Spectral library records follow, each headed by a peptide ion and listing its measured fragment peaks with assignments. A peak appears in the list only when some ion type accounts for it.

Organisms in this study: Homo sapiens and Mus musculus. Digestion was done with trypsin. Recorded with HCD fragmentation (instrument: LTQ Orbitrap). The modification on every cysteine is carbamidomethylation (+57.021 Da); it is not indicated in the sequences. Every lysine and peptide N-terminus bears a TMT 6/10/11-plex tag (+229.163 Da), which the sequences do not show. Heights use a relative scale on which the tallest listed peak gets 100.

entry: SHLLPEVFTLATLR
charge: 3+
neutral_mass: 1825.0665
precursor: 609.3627
peakList:
  - mz: 110.071
    intensity: 17
    annotation: "immonium H"
  - mz: 120.081
    intensity: 13
    annotation: "immonium F"
  - mz: 158.092
    intensity: 4
    annotation: "y1-17"
  - mz: 175.119
    intensity: 18
    annotation: "y1"
  - mz: 183.149
    intensity: 3
    annotation: "internal LP-28"
  - mz: 187.144
    intensity: 4
    annotation: "internal TL-28"
  - mz: 199.107
    intensity: 24
    annotation: "internal PE-28"
  - mz: 211.144
    intensity: 3
    annotation: "internal LP"
  - mz: 215.139
    intensity: 5
    annotation: "internal TL"
  - mz: 227.102
    intensity: 49
    annotation: "internal PE"
  - mz: 227.634
    intensity: 7
    annotation: "b2^2"
  - mz: 230.170
    intensity: 24
    annotation: "whole tag"
  - mz: 271.176
    intensity: 3
    annotation: "y2-17"
  - mz: 284.176
    intensity: 10
    annotation: "b3^2"
  - mz: 286.176
    intensity: 3
    annotation: "internal TLA"
  - mz: 288.203
    intensity: 3
    annotation: "y2"
  - mz: 317.202
    intensity: 15
    annotation: "b1"
  - mz: 326.171
    intensity: 15
    annotation: "internal PEV"
  - mz: 340.718
    intensity: 5
    annotation: "b4^2"
  - mz: 372.224
    intensity: 3
    annotation: "y3-17"
  - mz: 389.250
    intensity: 4
    annotation: "y3"
  - mz: 426.266
    intensity: 13
    annotation: "a2"
  - mz: 436.250
    intensity: 7
    annotation: "b2-18"
  - mz: 453.766
    intensity: 4
    annotation: "b6^2"
  - mz: 454.261
    intensity: 100
    annotation: "b2"
  - mz: 460.288
    intensity: 12
    annotation: "y4"
  - mz: 539.350
    intensity: 15
    annotation: "a3"
  - mz: 567.345
    intensity: 65
    annotation: "b3"
  - mz: 573.371
    intensity: 13
    annotation: "y5"
  - mz: 652.434
    intensity: 6
    annotation: "a4"
  - mz: 674.419
    intensity: 25
    annotation: "y6"
  - mz: 680.429
    intensity: 36
    annotation: "b4"
  - mz: 821.487
    intensity: 33
    annotation: "y7"
  - mz: 906.523
    intensity: 3
    annotation: "b6"
  - mz: 920.555
    intensity: 22
    annotation: "y8"
  - mz: 1031.587
    intensity: 3
    annotation: "y9-18"
  - mz: 1049.597
    intensity: 11
    annotation: "y9"
  - mz: 1146.649
    intensity: 20
    annotation: "y10"
  - mz: 1147.653
    intensity: 22
    annotation: "y10 iso1"
ID confidence: confident

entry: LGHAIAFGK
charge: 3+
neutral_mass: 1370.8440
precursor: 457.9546
peakList:
  - mz: 110.071
    intensity: 24
    annotation: "immonium H"
  - mz: 120.081
    intensity: 9
    annotation: "immonium F"
  - mz: 157.133
    intensity: 5
    annotation: "internal AI-28"
  - mz: 185.128
    intensity: 3
    annotation: "internal AI"
  - mz: 230.170
    intensity: 22
    annotation: "whole tag"
  - mz: 269.171
    intensity: 100
    annotation: "b3^2"
  - mz: 304.690
    intensity: 24
    annotation: "b4^2"
  - mz: 315.260
    intensity: 4
    annotation: "a1"
  - mz: 343.255
    intensity: 8
    annotation: "b1"
  - mz: 361.232
    intensity: 2
    annotation: "b5^2"
  - mz: 372.281
    intensity: 2
    annotation: "a2"
  - mz: 376.276
    intensity: 10
    annotation: "y1"
  - mz: 400.276
    intensity: 63
    annotation: "b2"
  - mz: 433.298
    intensity: 40
    annotation: "y2"
  - mz: 509.340
    intensity: 16
    annotation: "a3"
  - mz: 537.336
    intensity: 49
    annotation: "b3"
  - mz: 580.368
    intensity: 34
    annotation: "y3"
  - mz: 608.373
    intensity: 22
    annotation: "b4"
  - mz: 651.404
    intensity: 32
    annotation: "y4"
  - mz: 721.456
    intensity: 2
    annotation: "b5"
  - mz: 764.488
    intensity: 4
    annotation: "y5"
ID confidence: confident

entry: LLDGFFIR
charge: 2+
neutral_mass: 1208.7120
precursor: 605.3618
peakList:
  - mz: 120.081
    intensity: 46
    annotation: "immonium F"
  - mz: 158.092
    intensity: 9
    annotation: "y1-17"
  - mz: 175.119
    intensity: 52
    annotation: "y1"
  - mz: 205.097
    intensity: 3
    annotation: "internal GF"
  - mz: 230.170
    intensity: 56
    annotation: "whole tag"
  - mz: 233.165
    intensity: 8
    annotation: "internal FI-28"
  - mz: 261.159
    intensity: 4
    annotation: "internal FI"
  - mz: 271.176
    intensity: 14
    annotation: "y2-17"
  - mz: 286.140
    intensity: 3
    annotation: "internal LDG"
  - mz: 288.203
    intensity: 5
    annotation: "y2"
  - mz: 315.259
    intensity: 16
    annotation: "a1"
  - mz: 320.124
    intensity: 5
    annotation: "internal DGF"
  - mz: 343.254
    intensity: 24
    annotation: "b1"
  - mz: 352.165
    intensity: 9
    annotation: "internal GFF"
  - mz: 418.244
    intensity: 9
    annotation: "y3-17"
  - mz: 428.343
    intensity: 3
    annotation: "a2"
  - mz: 433.207
    intensity: 3
    annotation: "internal LDGF"
  - mz: 435.271
    intensity: 4
    annotation: "y3"
  - mz: 456.338
    intensity: 14
    annotation: "b2"
  - mz: 467.192
    intensity: 4
    annotation: "internal DGFF"
  - mz: 571.365
    intensity: 39
    annotation: "b3"
  - mz: 622.335
    intensity: 3
    annotation: "y5-17"
  - mz: 628.386
    intensity: 36
    annotation: "b4"
  - mz: 639.360
    intensity: 100
    annotation: "y5"
  - mz: 737.361
    intensity: 3
    annotation: "y6-17"
  - mz: 747.460
    intensity: 30
    annotation: "a5"
  - mz: 754.387
    intensity: 10
    annotation: "y6"
  - mz: 775.455
    intensity: 56
    annotation: "b5"
  - mz: 867.470
    intensity: 20
    annotation: "y7"
  - mz: 894.527
    intensity: 13
    annotation: "a6"
  - mz: 922.522
    intensity: 27
    annotation: "b6"
  - mz: 1035.597
    intensity: 3
    annotation: "b7"
ID confidence: confident

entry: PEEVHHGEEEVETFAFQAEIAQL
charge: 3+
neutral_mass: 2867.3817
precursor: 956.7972
peakList:
  - mz: 110.071
    intensity: 13
    annotation: "immonium H"
  - mz: 120.081
    intensity: 49
    annotation: "immonium F"
  - mz: 183.076
    intensity: 8
    annotation: "internal AE-18"
  - mz: 200.102
    intensity: 15
    annotation: "internal QA"
  - mz: 201.086
    intensity: 5
    annotation: "internal AE"
  - mz: 230.170
    intensity: 32
    annotation: "whole tag"
  - mz: 242.149
    intensity: 20
    annotation: "y2-18"
  - mz: 243.134
    intensity: 17
    annotation: "y2-17"
  - mz: 260.160
    intensity: 4
    annotation: "y2"
  - mz: 276.134
    intensity: 11
    annotation: "internal FQ"
  - mz: 314.171
    intensity: 5
    annotation: "y3-17"
  - mz: 329.145
    intensity: 5
    annotation: "internal QAE"
  - mz: 347.171
    intensity: 7
    annotation: "internal AFQ"
  - mz: 456.266
    intensity: 6
    annotation: "b2"
  - mz: 479.751
    intensity: 8
    annotation: "b6^2"
  - mz: 508.261
    intensity: 11
    annotation: "b7^2"
  - mz: 572.782
    intensity: 21
    annotation: "b8^2"
  - mz: 585.308
    intensity: 19
    annotation: "b3"
  - mz: 637.303
    intensity: 31
    annotation: "b9^2"
  - mz: 684.376
    intensity: 24
    annotation: "b4"
  - mz: 692.819
    intensity: 7
    annotation: "b10-18^2"
  - mz: 701.824
    intensity: 99
    annotation: "b10^2"
  - mz: 742.353
    intensity: 4
    annotation: "b11-18^2"
  - mz: 751.358
    intensity: 51
    annotation: "b11^2"
  - mz: 793.440
    intensity: 12
    annotation: "a5"
  - mz: 815.880
    intensity: 52
    annotation: "b12^2"
  - mz: 821.435
    intensity: 48
    annotation: "b5"
  - mz: 857.397
    intensity: 100
    annotation: "b13-18^2"
  - mz: 866.403
    intensity: 31
    annotation: "b13^2"
  - mz: 930.931
    intensity: 16
    annotation: "b14-18^2"
  - mz: 939.938
    intensity: 11
    annotation: "b14^2"
  - mz: 958.493
    intensity: 14
    annotation: "b6"
  - mz: 966.451
    intensity: 4
    annotation: "b15-18^2"
  - mz: 975.455
    intensity: 18
    annotation: "b15^2"
  - mz: 1015.515
    intensity: 5
    annotation: "b7"
  - mz: 1144.558
    intensity: 4
    annotation: "b8"
  - mz: 1402.641
    intensity: 5
    annotation: "b10"
ID confidence: confident